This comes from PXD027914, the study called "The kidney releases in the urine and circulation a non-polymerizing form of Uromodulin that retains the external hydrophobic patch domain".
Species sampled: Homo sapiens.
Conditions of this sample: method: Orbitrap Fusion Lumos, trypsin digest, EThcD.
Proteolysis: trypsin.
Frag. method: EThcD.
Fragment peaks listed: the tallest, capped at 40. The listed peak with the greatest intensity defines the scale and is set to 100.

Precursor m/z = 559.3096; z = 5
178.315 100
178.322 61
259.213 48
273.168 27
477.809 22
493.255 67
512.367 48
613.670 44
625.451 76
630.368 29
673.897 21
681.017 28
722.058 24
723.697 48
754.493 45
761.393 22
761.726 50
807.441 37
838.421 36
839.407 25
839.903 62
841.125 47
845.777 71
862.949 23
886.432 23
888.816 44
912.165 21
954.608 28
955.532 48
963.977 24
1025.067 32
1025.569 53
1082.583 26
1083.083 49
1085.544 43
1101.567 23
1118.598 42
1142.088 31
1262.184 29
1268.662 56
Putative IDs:
1) LKRPIELSDYIHPVC[Carbamidomethyl]LPDKQTAAK | high
Molecular formula: C125H206N34O36S
Theoretical neutral mass: 2791.5055 Da
Matched intensity: 56%
Protein: Prothrombin (F2, P00735)
Residues: 471-494
Observed mass: 2791.512 Da
What each peak is: 273.168 -> z3, 630.368 -> z6, 955.532 -> z9, 862.949 -> z15++, 963.977 -> z17++, 723.697 -> z19+++, 761.393 -> z20+++, 845.777 -> z22+++, 259.213 -> c2, 512.367 -> c4, 625.451 -> c5, 754.493 -> c6, 954.608 -> c8, 477.809 -> c8++, 613.670 -> c15+++, 1025.067 -> c17++, 1082.583 -> c18++, 722.058 -> c18+++, 807.441 -> c20+++, 841.125 -> c21+++, 761.726 -> z20+++ isotope, 1025.569 -> c17++ isotope, 1083.083 -> c18++ isotope